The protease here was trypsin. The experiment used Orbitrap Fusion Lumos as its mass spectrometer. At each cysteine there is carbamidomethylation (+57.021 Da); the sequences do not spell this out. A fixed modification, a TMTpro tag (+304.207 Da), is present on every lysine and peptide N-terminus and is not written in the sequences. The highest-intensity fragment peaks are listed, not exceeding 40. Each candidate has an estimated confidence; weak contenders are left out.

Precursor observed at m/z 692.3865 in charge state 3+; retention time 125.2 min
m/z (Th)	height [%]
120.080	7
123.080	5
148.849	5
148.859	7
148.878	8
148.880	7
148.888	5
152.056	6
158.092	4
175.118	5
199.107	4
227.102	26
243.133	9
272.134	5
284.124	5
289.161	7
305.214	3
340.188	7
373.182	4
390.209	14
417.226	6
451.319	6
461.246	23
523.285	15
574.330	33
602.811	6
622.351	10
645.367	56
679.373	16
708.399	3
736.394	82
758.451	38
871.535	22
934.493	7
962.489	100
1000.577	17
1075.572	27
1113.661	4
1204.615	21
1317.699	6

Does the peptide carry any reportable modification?
Yes, as follows: dioxidation on W1.

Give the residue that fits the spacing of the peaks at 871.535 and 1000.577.
Here the gap is 129.042, a match for glutamate (E) with its residue mass of 129.043.

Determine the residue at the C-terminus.
R = arginine.

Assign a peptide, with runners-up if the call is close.
W(+31.99)VGGPEIELIAIATGGR, 90%

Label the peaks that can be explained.
158.092,y1-NH3
175.118,y1
199.107,PE-CO internal
227.102,PE internal
243.133,EI internal
272.134,y3-NH3
284.124,GPE internal
289.161,y3
305.214,intact tag
340.188,PEI internal
373.182,y4-NH3
390.209,y4
461.246,y5
523.285,b1
574.330,y6
622.351,b2
645.367,y7
679.373,b3
708.399,a4
736.394,b4
758.451,y8
871.535,y9
934.493,a6
962.489,b6
1000.577,y10
1075.572,b7
1113.661,y11
1204.615,b8
1317.699,b9